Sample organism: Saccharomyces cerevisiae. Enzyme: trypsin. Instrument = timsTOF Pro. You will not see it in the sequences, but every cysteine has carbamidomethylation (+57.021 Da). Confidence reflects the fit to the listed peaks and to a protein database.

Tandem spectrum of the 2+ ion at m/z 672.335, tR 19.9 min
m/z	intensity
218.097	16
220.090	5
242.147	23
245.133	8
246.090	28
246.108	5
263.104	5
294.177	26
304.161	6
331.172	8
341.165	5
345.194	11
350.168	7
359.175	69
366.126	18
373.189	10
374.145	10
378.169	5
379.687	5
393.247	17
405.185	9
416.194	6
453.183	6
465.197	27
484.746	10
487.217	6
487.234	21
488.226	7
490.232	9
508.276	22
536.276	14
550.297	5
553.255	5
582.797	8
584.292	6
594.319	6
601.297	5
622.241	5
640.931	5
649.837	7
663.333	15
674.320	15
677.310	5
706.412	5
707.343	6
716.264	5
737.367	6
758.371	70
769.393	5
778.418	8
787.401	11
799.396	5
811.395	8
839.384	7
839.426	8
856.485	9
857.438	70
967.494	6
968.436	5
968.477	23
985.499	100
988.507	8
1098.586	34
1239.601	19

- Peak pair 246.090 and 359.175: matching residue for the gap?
  The interval measures 113.085 and matches leucine or isoleucine (L/I), residue mass 113.084.

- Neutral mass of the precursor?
  It comes to 1342.655 Da, via (m/z − 1.00728) × 2.

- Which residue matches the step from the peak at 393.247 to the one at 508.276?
  They sit 115.029 apart, and that matches aspartate (D) (residue mass 115.027).

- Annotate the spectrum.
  {"294.18": "y2 +FK", "393.25": "y3 +V", "508.28": "y4 +D", "758.37": "y6 +SY", "379.69": "y6^2+", "857.44": "y7 +V", "985.50": "y8 +Q", "1098.59": "y9 +I", "246.09": "b2 +NM", "359.18": "b3 +I", "487.23": "b4 +Q", "839.43": "y7-H2O", "967.49": "y8-H2O", "968.48": "y8-NH3", "484.75": "y8-NH3^2+", "341.17": "b3-H2O", "218.10": "a2", "663.33": "precursor-H2O^2+", "245.13": "int. MI", "350.17": "int. VSY", "366.13": "int. SYD", "373.19": "int. MIQ", "465.20": "int. VSYD"}

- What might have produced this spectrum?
  NMIQVSYDVFK
Estimated confidence: near certain

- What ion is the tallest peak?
  The ion observed at m/z 985.499 is y8. It represents the last 8 residues (QVSYDVFK), charge 1+.